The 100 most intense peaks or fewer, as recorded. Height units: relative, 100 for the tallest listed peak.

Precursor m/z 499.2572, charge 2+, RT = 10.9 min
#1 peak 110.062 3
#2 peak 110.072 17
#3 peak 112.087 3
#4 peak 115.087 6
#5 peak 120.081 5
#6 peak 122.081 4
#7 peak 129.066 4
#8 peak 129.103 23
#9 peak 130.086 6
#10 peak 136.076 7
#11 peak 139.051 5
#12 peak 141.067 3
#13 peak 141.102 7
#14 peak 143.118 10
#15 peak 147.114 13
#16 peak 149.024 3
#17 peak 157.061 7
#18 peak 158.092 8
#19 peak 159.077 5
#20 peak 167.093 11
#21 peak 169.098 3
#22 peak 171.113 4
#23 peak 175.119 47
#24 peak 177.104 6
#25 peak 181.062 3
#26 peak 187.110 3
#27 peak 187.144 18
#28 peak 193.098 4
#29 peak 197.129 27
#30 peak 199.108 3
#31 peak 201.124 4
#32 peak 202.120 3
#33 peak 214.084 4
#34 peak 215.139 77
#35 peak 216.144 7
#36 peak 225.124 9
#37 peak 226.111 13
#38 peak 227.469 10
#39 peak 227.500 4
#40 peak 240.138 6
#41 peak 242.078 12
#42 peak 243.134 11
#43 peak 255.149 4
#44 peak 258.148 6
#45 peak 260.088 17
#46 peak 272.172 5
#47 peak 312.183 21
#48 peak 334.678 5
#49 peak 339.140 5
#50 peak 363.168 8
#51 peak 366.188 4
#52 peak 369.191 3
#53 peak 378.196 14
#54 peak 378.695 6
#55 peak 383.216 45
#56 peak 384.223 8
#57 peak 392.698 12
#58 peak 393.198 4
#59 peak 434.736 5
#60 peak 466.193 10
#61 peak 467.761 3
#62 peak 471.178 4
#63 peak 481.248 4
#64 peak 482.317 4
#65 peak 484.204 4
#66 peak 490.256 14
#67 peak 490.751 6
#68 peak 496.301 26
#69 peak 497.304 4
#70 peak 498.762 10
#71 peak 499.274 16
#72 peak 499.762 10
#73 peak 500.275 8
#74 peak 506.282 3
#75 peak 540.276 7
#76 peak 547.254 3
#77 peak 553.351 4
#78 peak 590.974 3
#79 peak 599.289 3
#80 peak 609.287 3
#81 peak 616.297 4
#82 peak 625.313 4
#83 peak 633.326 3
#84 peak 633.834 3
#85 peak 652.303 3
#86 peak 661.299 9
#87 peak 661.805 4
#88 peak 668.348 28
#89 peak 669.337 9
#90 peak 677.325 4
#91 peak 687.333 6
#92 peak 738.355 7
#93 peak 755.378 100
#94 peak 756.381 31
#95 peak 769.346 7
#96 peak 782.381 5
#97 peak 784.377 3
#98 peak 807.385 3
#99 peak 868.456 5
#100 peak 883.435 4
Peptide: ELSD[+57.0215]IAHR 0.90
Calculated monoisotopic mass: 996.4989 Da
Intensity explained: 56%
Cleavages seen: 7 of 7
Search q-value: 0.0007
Protein match: Fructose-bisphosphate aldolase A (ALDOA, P04075)
Fragment matches: H immonium = 110.072 | R-NH3 immonium = 112.087 | y(1)-NH3 = 158.092 | y(1) = 175.119 | int LS = 201.124 | a(2) = 215.139 | a(2) M+1 = 216.144 | b(2)-H2O = 225.124 | y(4)-NH3++ = 240.138 | int SD[+57.0215]-H2O = 242.078 | b(2) = 243.134 | int SD[+57.0215] = 260.088 | y(2) = 312.183 | y(5)++ = 334.678 | y(3)-NH3 = 366.188 | y(6)-H2O++ = 369.191 | y(6)++ = 378.196 | y(6)++ M+1 = 378.695 | y(3) = 383.216 | y(3) M+1 = 384.223 | y(7)++ = 434.736 | b(4)-H2O = 484.204 | prec-H2O++ = 490.256 | prec-NH3++ = 490.751 | y(4) = 496.301 | y(4) M+1 = 497.304 | y(5) = 668.348 | y(6)-NH3 = 738.355 | y(6) = 755.378 | y(6) M+1 = 756.381 | y(7) = 868.456

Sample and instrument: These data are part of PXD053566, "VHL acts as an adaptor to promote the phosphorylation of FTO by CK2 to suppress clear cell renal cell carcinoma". The sample was sourced from Homo sapiens. The proteins had been digested by trypsin. Recorded with HCD fragmentation (instrument: Q Exactive HF).